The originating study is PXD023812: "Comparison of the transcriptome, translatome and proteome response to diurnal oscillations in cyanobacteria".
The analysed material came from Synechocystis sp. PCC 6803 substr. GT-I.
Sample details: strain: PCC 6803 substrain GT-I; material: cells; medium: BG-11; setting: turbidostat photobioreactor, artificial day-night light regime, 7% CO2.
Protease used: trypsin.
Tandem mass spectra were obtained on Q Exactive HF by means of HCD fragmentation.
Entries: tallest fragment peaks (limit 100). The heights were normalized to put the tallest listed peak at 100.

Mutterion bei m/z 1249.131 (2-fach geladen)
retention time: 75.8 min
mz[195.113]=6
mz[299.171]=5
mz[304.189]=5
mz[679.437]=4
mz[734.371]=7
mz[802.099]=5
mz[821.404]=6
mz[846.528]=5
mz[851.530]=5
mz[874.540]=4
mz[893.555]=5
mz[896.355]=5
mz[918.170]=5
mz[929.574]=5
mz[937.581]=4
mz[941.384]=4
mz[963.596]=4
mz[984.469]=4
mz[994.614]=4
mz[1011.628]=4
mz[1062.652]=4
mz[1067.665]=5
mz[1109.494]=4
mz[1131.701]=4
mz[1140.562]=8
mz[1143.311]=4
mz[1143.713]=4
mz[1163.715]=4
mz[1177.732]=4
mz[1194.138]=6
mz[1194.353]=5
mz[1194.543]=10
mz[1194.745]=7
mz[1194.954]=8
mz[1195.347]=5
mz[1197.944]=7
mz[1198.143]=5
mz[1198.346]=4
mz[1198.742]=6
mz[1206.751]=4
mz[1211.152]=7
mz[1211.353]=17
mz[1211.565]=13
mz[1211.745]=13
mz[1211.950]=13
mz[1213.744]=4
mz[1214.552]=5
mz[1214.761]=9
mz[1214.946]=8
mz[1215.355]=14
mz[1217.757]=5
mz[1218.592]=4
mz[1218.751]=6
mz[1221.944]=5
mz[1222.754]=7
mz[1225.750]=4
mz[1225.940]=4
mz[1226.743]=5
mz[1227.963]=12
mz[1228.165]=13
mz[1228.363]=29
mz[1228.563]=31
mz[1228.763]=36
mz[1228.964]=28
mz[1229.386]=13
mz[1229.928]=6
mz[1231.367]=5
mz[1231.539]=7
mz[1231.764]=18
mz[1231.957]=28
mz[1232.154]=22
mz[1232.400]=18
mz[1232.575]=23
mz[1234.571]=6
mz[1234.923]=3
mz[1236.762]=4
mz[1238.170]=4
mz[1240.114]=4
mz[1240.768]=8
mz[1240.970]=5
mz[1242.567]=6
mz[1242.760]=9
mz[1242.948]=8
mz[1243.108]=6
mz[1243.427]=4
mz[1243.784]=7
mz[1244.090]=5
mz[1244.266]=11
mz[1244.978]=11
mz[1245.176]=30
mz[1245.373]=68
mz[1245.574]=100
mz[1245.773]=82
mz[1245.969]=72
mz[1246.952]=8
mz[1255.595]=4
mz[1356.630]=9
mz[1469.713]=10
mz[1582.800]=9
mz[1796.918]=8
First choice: QGLMDGVTLLLTDGVYSPDFVEK (prob. 0.90)
PTMs: none
Bond coverage: 10 of 22
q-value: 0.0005
Protein match: Periplasmic binding protein of ABC transporter for natural amino acids (natB, Q55387)
Location: 286-308
Observed mass: 2496.247 Da
Order taken from the database: Q1-L3, M4-V7, T8-L9, G14-V15, P18-K23
Labelled peaks:
299.171 → b(3)
734.371 → y(6)
821.404 → y(7)
984.469 → y(8)
1140.562 → y(10)
1240.114 → precursor-18^2
1255.595 → y(11)
1356.630 → y(12)
1469.713 → y(13)
1582.800 → y(14)
1796.918 → y(16)